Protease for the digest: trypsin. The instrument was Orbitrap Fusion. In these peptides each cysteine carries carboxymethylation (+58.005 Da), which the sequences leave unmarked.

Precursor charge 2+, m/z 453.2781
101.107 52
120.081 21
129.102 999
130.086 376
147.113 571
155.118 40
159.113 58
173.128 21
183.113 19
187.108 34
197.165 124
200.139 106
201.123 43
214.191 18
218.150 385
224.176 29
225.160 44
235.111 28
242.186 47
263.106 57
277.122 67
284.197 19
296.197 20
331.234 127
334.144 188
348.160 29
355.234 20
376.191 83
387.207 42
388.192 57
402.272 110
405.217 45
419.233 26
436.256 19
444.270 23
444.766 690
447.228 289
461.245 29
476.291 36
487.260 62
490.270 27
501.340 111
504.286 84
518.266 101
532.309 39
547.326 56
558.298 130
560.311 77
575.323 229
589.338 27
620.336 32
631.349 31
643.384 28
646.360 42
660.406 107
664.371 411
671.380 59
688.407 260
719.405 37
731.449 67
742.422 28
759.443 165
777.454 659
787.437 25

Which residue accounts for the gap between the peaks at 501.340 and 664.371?
For a gap of 163.031, the match is methionine (M) with dioxidation, with residue mass 163.030.

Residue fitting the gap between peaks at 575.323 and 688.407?
The interval measures 113.084 and matches leucine or isoleucine (L/I), residue mass 113.084.

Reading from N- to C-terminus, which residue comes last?
K, lysine.

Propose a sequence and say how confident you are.
KLM[+31.9898]VALAK
Match confidence: high, 90%
Could also be: nothing close

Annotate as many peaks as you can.
147.113 = y1+ | 218.150 = y2+ | 331.234 = y3+ | 402.272 = y4+ | 501.340 = y5+ | 664.371 = y6+ | 777.454 = y7+ | 242.186 = b2+ | 405.217 = b3+ | 504.286 = b4+ | 575.323 = b5+ | 688.407 = b6+ | 759.443 = b7+ | 129.102 = y1-H2O+ | 130.086 = y1-NH3+ | 200.139 = y2-H2O+ | 201.123 = y2-NH3+ | 224.176 = b2-H2O+ | 225.160 = b2-NH3+ | 387.207 = b3-H2O+ | 388.192 = b3-NH3+ | 487.260 = b4-NH3+ | 558.298 = b5-NH3+ | 671.380 = b6-NH3+ | 742.422 = b7-NH3+ | 101.107 = a1+ | 214.191 = a2+ | 476.291 = a4+ | 547.326 = a5+ | 731.449 = a7+ | 444.270 = p-H2O++ | 444.766 = p-NH3++ | 235.111 = int. M[+31.9898]V-CO | 263.106 = int. M[+31.9898]V | 277.122 = int. LM[+31.9898] | 284.197 = int. VAL | 334.144 = int. M[+31.9898]VA | 355.234 = int. VALA | 376.191 = int. LM[+31.9898]V | 447.228 = int. LM[+31.9898]VA

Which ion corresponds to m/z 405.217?
Peak at m/z 405.217, assigned b3+: the first 3 residues (KLM), charge 1+.